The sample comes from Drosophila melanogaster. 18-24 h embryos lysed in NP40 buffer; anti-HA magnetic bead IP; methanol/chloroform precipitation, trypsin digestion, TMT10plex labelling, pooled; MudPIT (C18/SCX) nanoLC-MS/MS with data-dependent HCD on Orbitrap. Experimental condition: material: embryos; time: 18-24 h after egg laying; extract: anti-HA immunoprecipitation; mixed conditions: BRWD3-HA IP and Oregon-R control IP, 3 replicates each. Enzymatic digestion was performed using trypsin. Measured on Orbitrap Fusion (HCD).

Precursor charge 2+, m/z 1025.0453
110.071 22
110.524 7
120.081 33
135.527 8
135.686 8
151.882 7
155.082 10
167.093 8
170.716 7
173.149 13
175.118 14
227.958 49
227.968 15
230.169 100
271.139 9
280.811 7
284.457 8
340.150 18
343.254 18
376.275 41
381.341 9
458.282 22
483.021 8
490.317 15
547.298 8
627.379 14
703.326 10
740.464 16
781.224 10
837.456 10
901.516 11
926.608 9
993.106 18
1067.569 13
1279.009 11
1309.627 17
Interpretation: [TMT6plex]-IDFNQFEADIHNK[TMT6plex], confident
Modifications: a TMT 6/10/11-plex tag on the N-terminus and a TMT 6/10/11-plex tag on K13
Molecular formula: C87[13C]8H143N21[15N]2O27
Precursor mass error: +1.3 ppm
Cleavages seen: 6 of 12
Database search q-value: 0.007
Protein match: NADH dehydrogenase [ubiquinone] 1 alpha subcomplex subunit 10, mitochondrial (ND-42, P91929)
Protein positions: 307-319
Taxon: Drosophila melanogaster
Neutral mass: 2048.076 Da
Residues the ladder does not order: F3-D9
Ion assignments:
110.071 22 immonium H
110.524 7 ?
120.081 33 immonium F
135.527 8 ?
135.686 8 ?
151.882 7 ?
155.082 10 ?
167.093 8 ?
170.716 7 ?
173.149 13 ?
175.118 14 ?
227.958 49 ?
227.968 15 ?
230.169 100 tag ion
271.139 9 ?
280.811 7 ?
284.457 8 ?
340.150 18 ?
343.254 18 b1
376.275 41 y1
381.341 9 ?
458.282 22 b2
483.021 8 ?
490.317 15 y2
547.298 8 ?
627.379 14 y3
703.326 10 ?
740.464 16 y4
781.224 10 ?
837.456 10 ?
901.516 11 ?
926.608 9 ?
993.106 18 ?
1067.569 13 ?
1279.009 11 ?
1309.627 17 b9